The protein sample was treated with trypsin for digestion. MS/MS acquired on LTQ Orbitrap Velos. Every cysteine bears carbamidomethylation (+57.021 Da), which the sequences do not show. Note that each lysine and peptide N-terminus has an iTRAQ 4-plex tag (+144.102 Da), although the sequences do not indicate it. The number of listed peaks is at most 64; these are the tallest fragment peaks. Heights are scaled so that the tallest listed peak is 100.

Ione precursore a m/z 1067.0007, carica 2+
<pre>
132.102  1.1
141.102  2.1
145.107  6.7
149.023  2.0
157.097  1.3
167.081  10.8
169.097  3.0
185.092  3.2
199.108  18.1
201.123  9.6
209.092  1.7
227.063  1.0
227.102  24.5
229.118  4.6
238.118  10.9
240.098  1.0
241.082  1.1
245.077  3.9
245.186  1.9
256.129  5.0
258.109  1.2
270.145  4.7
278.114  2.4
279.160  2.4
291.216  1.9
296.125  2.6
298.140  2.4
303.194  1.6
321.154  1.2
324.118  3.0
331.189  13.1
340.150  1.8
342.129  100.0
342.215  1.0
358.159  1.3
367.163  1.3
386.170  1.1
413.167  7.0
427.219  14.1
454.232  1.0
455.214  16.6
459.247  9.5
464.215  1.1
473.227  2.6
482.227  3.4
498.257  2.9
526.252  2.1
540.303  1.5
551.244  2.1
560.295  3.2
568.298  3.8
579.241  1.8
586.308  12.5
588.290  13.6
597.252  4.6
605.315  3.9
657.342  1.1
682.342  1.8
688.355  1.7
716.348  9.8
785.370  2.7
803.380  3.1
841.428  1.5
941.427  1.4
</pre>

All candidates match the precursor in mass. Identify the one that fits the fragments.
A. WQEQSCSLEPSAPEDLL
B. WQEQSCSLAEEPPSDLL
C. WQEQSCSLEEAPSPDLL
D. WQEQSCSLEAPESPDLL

A, i.e. WQEQSCSLEPSAPEDLL. Compare the matched b and y ions: 10 for A, 7 for B, 8 for C and 8 for D.

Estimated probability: 99%
Identified fragments: 342.13 is internal-PED | 455.21 is internal-PEDL | 427.22 is internal-SLEP | 588.29 is b3 | 331.19 is b1 | 586.31 is y5 | 238.12 is internal-PSA-H2O | 716.35 is b4 | 459.25 is b2 | 413.17 is internal-APED | 145.11 is tag ion | 256.13 is internal-PSA | 597.25 is internal-PSAPED | 568.30 is y5-H2O | 482.23 is internal-PSAPE | 560.30 is a3 | 803.38 is b5 | 324.12 is internal-PED-H2O | 785.37 is b5-H2O | 298.14 is internal-APE | 245.19 is y2 | 340.15 is internal-EDL-H2O | 688.36 is a4 | 303.19 is a1 | 841.43 is y8 | 358.16 is internal-EDL | 657.34 is y6 | 386.17 is internal-QEQ | 132.10 is y1